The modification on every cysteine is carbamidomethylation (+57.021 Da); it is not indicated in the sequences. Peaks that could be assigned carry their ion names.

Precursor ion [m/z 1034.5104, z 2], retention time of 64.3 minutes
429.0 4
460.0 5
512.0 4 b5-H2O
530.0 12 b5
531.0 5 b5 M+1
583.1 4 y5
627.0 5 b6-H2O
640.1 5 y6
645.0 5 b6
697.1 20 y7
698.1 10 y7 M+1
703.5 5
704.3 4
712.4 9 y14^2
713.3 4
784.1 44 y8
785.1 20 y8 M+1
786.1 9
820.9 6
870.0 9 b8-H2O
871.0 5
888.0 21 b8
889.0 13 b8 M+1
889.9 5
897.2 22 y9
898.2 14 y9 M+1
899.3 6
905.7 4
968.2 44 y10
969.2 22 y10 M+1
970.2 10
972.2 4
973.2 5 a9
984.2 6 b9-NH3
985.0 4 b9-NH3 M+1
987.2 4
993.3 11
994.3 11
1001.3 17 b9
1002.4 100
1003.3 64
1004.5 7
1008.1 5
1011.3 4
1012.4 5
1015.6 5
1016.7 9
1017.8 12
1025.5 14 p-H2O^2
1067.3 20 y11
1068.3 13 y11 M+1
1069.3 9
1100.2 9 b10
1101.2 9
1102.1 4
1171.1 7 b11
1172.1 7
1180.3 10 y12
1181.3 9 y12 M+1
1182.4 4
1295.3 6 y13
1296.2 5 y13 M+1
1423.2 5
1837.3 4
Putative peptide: (pyro)-QM(ox)GLTDQDIVALSGGHTLGR
Posterior probability: 99%
Next best: none found
PTMs: cyclisation to pyroglutamate on the N-terminus and oxidation on M2; Formula: C86H142N26O31S; Calculated mass: 2067.0055 Da; Mass error: +0.4 ppm; Cleavages seen: 11 of 19; Measured neutral mass: 2067.006 Da

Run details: Digestion enzyme: trypsin. Dissociation method: CID. Fragment tolerance: 0.5 m/z.